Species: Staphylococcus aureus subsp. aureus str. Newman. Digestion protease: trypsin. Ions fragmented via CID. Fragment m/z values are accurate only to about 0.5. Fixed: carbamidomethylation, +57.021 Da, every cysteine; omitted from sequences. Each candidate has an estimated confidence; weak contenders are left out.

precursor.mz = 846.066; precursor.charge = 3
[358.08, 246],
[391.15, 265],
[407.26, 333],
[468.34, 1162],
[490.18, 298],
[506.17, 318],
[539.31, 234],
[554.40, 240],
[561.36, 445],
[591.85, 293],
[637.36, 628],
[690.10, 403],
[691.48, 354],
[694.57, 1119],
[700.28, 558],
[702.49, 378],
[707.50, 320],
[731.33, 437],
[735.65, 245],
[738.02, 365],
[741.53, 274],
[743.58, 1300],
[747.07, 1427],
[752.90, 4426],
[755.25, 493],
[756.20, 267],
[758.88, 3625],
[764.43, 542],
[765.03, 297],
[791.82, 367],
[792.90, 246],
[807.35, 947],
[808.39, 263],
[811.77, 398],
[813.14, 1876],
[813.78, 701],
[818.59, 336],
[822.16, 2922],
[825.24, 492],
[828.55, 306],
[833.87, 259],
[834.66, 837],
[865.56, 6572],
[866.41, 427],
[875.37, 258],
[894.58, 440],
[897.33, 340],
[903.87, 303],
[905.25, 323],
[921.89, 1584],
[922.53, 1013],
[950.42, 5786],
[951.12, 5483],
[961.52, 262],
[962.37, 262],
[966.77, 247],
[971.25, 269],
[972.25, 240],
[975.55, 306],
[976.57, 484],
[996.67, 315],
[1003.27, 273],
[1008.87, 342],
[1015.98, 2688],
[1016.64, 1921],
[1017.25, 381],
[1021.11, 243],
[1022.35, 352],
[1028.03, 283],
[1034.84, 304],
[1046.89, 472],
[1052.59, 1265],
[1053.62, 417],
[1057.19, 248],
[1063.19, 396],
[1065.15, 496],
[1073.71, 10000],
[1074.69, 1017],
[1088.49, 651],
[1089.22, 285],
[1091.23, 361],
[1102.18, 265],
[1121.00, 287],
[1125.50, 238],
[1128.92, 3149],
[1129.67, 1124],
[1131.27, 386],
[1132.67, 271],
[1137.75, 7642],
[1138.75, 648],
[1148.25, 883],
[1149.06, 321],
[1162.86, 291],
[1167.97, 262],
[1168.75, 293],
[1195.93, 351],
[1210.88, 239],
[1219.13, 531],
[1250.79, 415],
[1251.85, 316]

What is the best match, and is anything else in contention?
{"VYQDMGLSDQEYEK[Label:13C(6)15N(2)]VCDILGR[Label:13C(6)15N(4)]": "confident"}

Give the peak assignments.
468.34: y4
637.36: b5
694.57: b6
743.58: y6
758.88: y19^3+
807.35: b7 or y20-H2O^3+
813.14: y13-H2O^2+ or y20^3+
822.16: y13^2+
865.56: y14^2+
894.58: b8
921.89: y15^2+
950.42: y16^2+
1015.98: y17^2+
1073.71: y18^2+
1128.92: y19-H2O^2+
1137.75: y19^2+ or b10
1148.25: b19^2+

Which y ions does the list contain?
y4, y6, y13, y14, y15, y16, y17, y18 and y19.

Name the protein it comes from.
Phosphoribosylformylglycinamidine synthase subunit PurL (purL, A6QFS7), residues 17 to 37.

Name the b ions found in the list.
b5, b6, b8 and b19.